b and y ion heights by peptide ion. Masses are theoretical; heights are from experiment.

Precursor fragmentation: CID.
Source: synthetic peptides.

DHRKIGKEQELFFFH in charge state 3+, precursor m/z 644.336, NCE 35
	205.101	4 b3++
	253.093	28 b2
	269.148	14 b4++
	299.145	8 y4++
	303.145	68 y2
	354.201	10 b6++
	409.194	51 b3
	418.248	72 b7++
	420.208	10 y6++
	450.214	55 y3
	484.237	26 y7++
	537.289	81 b4
	546.799	58 b9++
	548.759	25 y8++
	597.282	143 y4
	611.320	199 b10++
	612.806	204 y9++
	650.373	29 b5
	667.862	65 b11++
	697.859	42 y11++
	707.395	29 b6
	710.366	100 y5
	741.397	87 b12++
	761.906	66 y12++
	814.931	298 b13++
	835.490	50 b7
	839.409	101 y6
	839.957	101 y13++
	888.465	1000 b14++
	908.486	11 y14++
	964.532	31 b8
	967.467	29 y7
	1092.591	5 b9
	1096.510	42 y8
	1221.633	5 b10
	1224.605	1 y9
	1281.626	3 y10
	1334.718	1 b11
	1481.786	1 b12
	1522.805	1 y12

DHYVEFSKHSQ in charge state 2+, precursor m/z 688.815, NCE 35
	234.108	43 y2
	253.093	274 b2
	371.167	151 y3
	396.172	1 b6++
	416.156	436 b3
	481.241	8 y8++
	499.262	63 y4
	515.225	165 b4
	572.265	41 b9++
	586.294	118 y5
	615.781	336 b10++
	631.302	1000 y10++
	644.267	192 b5
	733.363	188 y6
	791.336	102 b6
	862.405	312 y7
	878.368	59 b7
	961.474	374 y8
	1006.463	111 b8
	1124.537	331 y9
	1143.522	12 b9
	1230.554	36 b10

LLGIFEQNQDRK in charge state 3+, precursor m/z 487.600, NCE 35
	147.113	1 y1
	152.111	1 y2++
	227.175	65 b2
	284.197	9 b3
	303.214	5 y2
	330.675	1 y5++
	394.704	3 y6++
	397.281	11 b4
	418.241	1 y3
	459.225	7 y7++
	532.760	53 y8++
	544.349	1 b5
	546.299	1 y4
	589.302	17 y9++
	617.812	1000 y10++
	657.844	1 b11++
	660.342	1 y5
	673.392	1 b6
	674.354	69 y11++
	788.401	1 y6
	801.451	1 b7
	915.493	1 b8
	917.444	1 y7
	1043.552	1 b9
	1064.512	1 y8
	1158.579	1 b10

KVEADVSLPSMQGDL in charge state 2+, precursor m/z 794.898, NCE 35
	247.129	2 y2
	304.150	3 y3
	357.213	7 b3
	365.193	1 b7++
	428.250	11 b4
	432.209	40 y4
	470.261	4 b9++
	513.777	7 b10++
	543.277	31 b5
	563.249	15 y5
	579.297	7 b11++
	642.346	207 b6
	643.326	68 b12++
	650.281	20 y6
	671.837	45 b13++
	729.351	386 b14++
	729.378	386 b7
	747.334	1000 y7
	842.462	955 b8
	860.418	100 y8
	939.515	18 b9
	947.450	168 y9
	1026.547	26 b10
	1046.519	30 y10
	1157.587	64 b11
	1161.546	22 y11
	1232.583	14 y12
	1285.646	29 b12
	1342.667	3 b13
	1361.625	16 y13
	1460.694	15 y14

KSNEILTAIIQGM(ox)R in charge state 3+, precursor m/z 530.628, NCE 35
	175.119	33 y1
	190.092	2 y3++
	216.134	2 b2
	230.114	1 b4++
	254.121	47 y4++
	310.663	274 y5++
	322.154	82 y2
	330.177	5 b3
	343.198	13 b6++
	367.205	183 y6++
	379.176	1000 y3
	393.721	59 b7++
	402.723	57 y7++
	429.240	225 b8++
	453.247	89 y8++
	459.220	41 b4
	485.782	606 b9++
	507.234	899 y4
	509.789	361 y9++
	542.324	332 b10++
	566.331	10 y10++
	572.304	90 b5
	606.353	417 b11++
	620.318	762 y5
	634.864	85 b12++
	685.388	107 b6
	708.382	132 b13++
	731.390	34 y13++
	733.403	212 y6
	786.436	75 b7
	804.440	41 y7
	857.473	460 b8
	905.487	19 y8
	970.557	435 b9
	1018.571	3 y9
	1083.641	42 b10
	1211.699	1 b11

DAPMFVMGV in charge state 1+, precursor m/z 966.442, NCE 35
	284.124	2 b3
	306.148	9 y3
	405.217	14 y4
	415.165	25 b4
	552.285	71 y5
	562.233	218 b5
	661.301	918 b6
	683.326	5 y6
	780.378	1000 y7
	792.342	1000 b7
	849.363	497 b8
	851.415	18 y8

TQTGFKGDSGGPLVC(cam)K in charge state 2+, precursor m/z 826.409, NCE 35
	230.114	3 b2
	307.143	315 y2
	331.161	23 b3
	388.183	20 b4
	406.212	121 y3
	409.215	4 y8++
	418.201	3 b8++
	461.717	2 b9++
	466.729	8 y9++
	490.228	12 b10++
	495.240	5 y10++
	519.296	27 y4
	535.251	84 b5
	559.287	56 y11++
	567.265	24 b12++
	616.349	116 y5
	623.807	53 b13++
	632.821	30 y12++
	661.332	72 y13++
	663.346	57 b6
	673.341	124 b14++
	673.370	124 y6
	711.856	659 y14++
	720.367	51 b7
	730.392	125 y7
	753.356	24 b15++
	775.885	16 y15++
	817.424	1000 y8
	835.394	156 b8
	922.427	53 b9
	932.451	86 y9
	979.448	35 b10
	989.472	841 y10
	1036.469	93 b11
	1117.567	349 y11
	1133.522	12 b12
	1246.606	137 b13
	1264.635	65 y12
	1321.657	150 y13
	1345.675	365 b14
	1422.705	174 y14
	1505.705	42 b15

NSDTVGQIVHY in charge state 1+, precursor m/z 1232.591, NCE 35
	418.157	73 b4
	418.208	73 y3
	517.225	23 b5
	531.293	109 y4
	574.247	26 b6
	659.351	27 y5
	702.305	87 b7
	716.373	312 y6
	815.389	278 b8
	815.441	278 y7
	914.458	236 b9
	916.489	441 y8
	1031.516	153 y9
	1051.517	1000 b10
	1118.548	66 y10

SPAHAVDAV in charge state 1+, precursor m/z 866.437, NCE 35
	256.129	2 b3
	304.150	5 y3
	393.188	108 b4
	403.219	8 y4
	464.225	255 b5
	474.256	8 y5
	563.294	512 b6
	611.315	439 y6
	678.321	551 b7
	682.352	171 y7
	749.358	1000 b8
	779.405	20 y8

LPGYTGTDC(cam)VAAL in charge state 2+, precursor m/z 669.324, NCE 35
	203.139	73 y2
	211.144	10 b2
	274.176	107 y3
	373.245	633 y4
	431.229	181 b4
	532.277	98 b5
	533.275	56 y5
	589.298	278 b6
	648.302	1000 y6
	749.350	54 y7
	805.373	54 b8
	806.371	19 y8
	907.419	35 y9
	965.403	59 b9
	1064.472	117 b10
	1070.482	31 y10
	1135.509	487 b11
	1206.546	41 b12
	1224.557	33 y12

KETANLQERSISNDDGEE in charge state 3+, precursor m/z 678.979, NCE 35
	258.145	2 b2
	277.103	2 y2
	329.182	3 b6++
	334.124	9 y3
	359.193	3 b3
	393.211	1 b7++
	430.230	3 b4
	449.151	13 y4
	457.733	5 b8++
	535.783	36 b9++
	544.273	1 b5
	561.239	10 y10++
	564.178	23 y5
	579.299	18 b10++
	625.760	6 y11++
	635.841	308 b11++
	657.357	4 b6
	689.789	2 y12++
	736.379	85 b13++
	746.332	1 y13++
	765.253	66 y7
	785.415	5 b7
	793.892	85 b14++
	803.353	4 y14++
	838.872	1 y15++
	851.406	161 b15++
	878.337	5 y8
	879.916	117 b16++
	889.395	22 y16++
	914.458	1 b8
	944.438	1000 b17++
	953.917	126 y17++
	965.369	8 y9
	1070.559	1 b9
	1121.471	1 y10
	1250.513	1 y11

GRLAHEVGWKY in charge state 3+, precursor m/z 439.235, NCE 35
	155.592	1 y2++
	199.629	7 b4++
	248.631	9 y3++
	277.142	45 y4++
	327.214	91 b3
	398.251	273 b4
	459.727	48 y7++
	495.246	27 y8++
	496.255	102 y3
	535.310	1000 b5
	553.277	724 y4
	629.838	5 y10++
	652.345	551 y5
	664.353	229 b6
	763.421	204 b7
	781.388	206 y6
	820.442	220 b8
	918.447	2 y7
	989.484	8 y8
	1006.522	211 b9
	1102.568	1 y9